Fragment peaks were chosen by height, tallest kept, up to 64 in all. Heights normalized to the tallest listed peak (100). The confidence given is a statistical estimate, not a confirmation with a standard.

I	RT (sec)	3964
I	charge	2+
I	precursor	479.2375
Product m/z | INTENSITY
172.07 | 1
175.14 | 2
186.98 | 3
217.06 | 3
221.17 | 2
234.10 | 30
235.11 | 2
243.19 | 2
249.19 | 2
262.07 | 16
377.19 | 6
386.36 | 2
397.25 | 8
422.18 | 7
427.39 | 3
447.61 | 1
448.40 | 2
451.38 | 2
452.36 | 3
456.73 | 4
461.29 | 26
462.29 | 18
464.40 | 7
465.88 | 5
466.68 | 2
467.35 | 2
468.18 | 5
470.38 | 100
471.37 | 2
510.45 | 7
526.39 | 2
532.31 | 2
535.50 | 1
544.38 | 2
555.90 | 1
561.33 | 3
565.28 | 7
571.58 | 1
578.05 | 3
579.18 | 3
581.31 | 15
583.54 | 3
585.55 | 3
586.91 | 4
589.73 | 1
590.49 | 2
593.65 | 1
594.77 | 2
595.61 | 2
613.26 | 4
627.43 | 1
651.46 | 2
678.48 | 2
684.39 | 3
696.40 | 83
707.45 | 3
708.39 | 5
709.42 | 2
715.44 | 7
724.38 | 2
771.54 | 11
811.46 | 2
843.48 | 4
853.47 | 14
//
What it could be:
#1 NFDALYSK (prob. 0.99)
Modified residues: none | Chemical formula: C44H64N10O14 | Calculated mass: 956.4603 Da | Precursor error: +0.1 ppm | Explained intensity: 59% | Bond coverage: 7 of 7 | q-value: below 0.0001 | Protein match: Glyoxalase family protein (NWMN_1416, A0A0H3K8N6) | Taxon: Staphylococcus aureus | Residues whose order the peaks leave open: none
Assigned peaks: parent-H2O++ 470.38, y6 696.40, y2 or a2 234.10, b2 262.07, y5 581.31, y3 397.25, y4 510.45, b3 377.19, y7 843.48, b5 561.33, b5-NH3 544.38, b6 724.38, y6-H2O 678.48, b7 811.46

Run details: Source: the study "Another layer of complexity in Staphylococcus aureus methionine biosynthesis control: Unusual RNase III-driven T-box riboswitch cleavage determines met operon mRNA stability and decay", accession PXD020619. The biological material was derived from Staphylococcus aureus subsp. aureus str. Newman. Digestion protease: trypsin. How were the ions fragmented? By CID. The fragment scans are low resolution (about ±0.5 m/z).